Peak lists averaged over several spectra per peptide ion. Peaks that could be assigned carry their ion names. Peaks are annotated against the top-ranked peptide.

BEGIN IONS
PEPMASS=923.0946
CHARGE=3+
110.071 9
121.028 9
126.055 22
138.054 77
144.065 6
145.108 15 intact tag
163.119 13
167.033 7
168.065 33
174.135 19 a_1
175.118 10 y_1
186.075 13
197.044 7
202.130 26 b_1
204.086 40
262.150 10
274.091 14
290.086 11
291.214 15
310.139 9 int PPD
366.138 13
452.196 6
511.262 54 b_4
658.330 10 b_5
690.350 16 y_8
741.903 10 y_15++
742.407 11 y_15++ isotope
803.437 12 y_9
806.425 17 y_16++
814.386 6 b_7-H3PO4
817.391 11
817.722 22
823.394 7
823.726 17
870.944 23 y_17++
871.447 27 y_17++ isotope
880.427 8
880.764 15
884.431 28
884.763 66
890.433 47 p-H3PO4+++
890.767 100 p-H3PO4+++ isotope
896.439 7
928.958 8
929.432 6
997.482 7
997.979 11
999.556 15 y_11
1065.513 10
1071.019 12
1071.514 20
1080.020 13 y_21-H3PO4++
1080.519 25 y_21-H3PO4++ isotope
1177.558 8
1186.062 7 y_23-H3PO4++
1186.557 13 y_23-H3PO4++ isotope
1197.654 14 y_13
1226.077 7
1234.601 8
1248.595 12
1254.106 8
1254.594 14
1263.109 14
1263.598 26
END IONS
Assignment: (+144.10)-GPPDFS(+79.97)SDEEREPTPVLGSGASVGR
Probability correct: 0.55
Could also be: (+144.10)-GPPDFSS(+79.97)DEEREPTPVLGSGASVGR - 0.40
From protein: Lamina-associated polypeptide 2, isoforms alpha/zeta (Tmpo, Q61033) | Taxon: Mus musculus

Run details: The sample was taken from Mus musculus. Dissociation method: HCD.